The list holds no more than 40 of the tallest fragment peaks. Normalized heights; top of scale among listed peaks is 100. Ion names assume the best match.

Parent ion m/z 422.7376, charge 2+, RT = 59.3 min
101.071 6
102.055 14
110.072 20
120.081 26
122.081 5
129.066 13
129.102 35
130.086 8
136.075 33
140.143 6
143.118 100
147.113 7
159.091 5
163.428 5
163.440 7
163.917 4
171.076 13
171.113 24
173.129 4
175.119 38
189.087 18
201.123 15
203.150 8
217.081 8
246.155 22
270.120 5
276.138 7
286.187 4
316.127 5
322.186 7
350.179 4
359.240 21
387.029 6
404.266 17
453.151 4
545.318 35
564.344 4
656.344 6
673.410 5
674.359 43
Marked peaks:
m/z 175.119: y1
m/z 246.155: y2
m/z 359.240: y3
m/z 545.318: y4
m/z 674.359: y5
m/z 171.113: b2
m/z 656.344: y5-H2O
m/z 143.118: a2
m/z 316.127: internal EW
m/z 102.055: imm E
m/z 159.091: imm W
Potential peptides:
#1 GLEWLAR - highly likely, 95%
Monoisotopic mass: 843.4603 Da
Precursor mass error: +0.4 ppm
Explained intensity: 51%
Bonds covered: 5 of 6
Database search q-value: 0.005
Protein: IgG heavy chain (IGHG, L8B0W0)
Protein positions: 63-69
Taxon: Sus scrofa
Precursor neutral mass: 843.461 Da

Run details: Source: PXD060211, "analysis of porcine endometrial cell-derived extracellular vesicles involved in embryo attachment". The sample under study is from Sus scrofa domesticus. The sample: strain: primary endometrial cells; material: extracellular vesicles from cell culture medium; medium: DMEM without fetal bovine serum. Digestion was done with trypsin. These spectra were measured on Q Exactive.